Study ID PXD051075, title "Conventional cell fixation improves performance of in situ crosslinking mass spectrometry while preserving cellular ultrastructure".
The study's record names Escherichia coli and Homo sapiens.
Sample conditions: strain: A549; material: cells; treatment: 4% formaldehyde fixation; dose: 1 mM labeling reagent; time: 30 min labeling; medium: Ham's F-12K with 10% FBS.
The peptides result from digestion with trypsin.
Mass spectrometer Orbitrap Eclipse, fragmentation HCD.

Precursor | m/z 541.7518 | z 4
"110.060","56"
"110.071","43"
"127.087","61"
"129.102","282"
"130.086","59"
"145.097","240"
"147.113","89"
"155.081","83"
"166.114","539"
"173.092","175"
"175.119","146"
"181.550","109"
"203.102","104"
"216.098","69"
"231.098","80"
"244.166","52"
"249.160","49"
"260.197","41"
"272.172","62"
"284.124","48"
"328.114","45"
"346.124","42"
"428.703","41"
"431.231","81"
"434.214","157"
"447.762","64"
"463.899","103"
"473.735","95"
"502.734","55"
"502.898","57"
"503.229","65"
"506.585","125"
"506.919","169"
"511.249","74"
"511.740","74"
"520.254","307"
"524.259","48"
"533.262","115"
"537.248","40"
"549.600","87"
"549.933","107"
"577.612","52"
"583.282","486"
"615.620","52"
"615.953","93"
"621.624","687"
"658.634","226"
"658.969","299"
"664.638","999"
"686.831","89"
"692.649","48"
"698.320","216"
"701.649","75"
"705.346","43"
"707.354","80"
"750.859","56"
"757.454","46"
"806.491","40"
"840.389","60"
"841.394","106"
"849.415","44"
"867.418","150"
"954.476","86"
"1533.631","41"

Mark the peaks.
  145.097 a2
  155.081 b2-H2O
  166.114 y2^2
  173.092 b2
  175.119 y1
  203.102 int(TE-CO)
  231.098 int(TE)
  284.124 b3-H2O
  328.114 int(TED-H2O)
  346.124 int(TED)
  431.231 y8^2
  463.899 y13^3
  506.585 y14^3
  506.919 y14^3 iso1
  524.259 y10^2
  537.248 p-H2O^4
  549.600 y15^3
  549.933 y15^3 iso1
  583.282 y16^3
  621.624 y17^3
  664.638 y18^3
  686.831 y13-NH3^2
  698.320 y19^3
  750.859 y14-NH3^2

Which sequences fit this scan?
{"ATEDTEQGREGEATATADRR": 0.99}

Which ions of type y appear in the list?
y1, y2, y8, y10, y13, y14, y15, y16, y17, y18 and y19.

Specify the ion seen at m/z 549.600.
m/z 549.600 is due to y15^3, that is, the last 15 residues (EQGREGEATATADRR), charge 3+.